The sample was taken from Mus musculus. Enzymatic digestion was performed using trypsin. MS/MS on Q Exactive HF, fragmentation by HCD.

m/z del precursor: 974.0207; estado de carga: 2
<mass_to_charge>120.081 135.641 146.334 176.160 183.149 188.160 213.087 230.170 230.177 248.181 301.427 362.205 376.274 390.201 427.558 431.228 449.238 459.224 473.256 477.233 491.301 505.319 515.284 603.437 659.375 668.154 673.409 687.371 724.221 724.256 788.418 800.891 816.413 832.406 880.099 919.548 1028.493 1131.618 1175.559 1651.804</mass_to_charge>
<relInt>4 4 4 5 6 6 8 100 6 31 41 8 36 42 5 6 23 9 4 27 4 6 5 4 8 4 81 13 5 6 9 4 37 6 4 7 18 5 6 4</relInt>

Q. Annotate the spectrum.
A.
mz,ion
120.08,imm F
213.09,int(PD)
230.17,whole tag
362.21,a1
376.27,y1
390.20,b1
449.24,a2
459.22,b2-H2O
477.23,b2
505.32,y2
659.38,a4
673.41,y4
687.37,b4
788.42,a5
816.41,b5
919.55,y6
1028.49,b7
1131.62,y8
1175.56,b8

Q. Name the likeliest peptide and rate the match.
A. (tmt)-C(cam)SPLEPDFVPAEK(tmt)
Probability: 99%

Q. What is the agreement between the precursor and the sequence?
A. The theoretical value, m/z 974.0185, yields a relative error of +2.2 ppm.

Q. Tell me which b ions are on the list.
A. b1, b2, b4, b5, b7 and b8.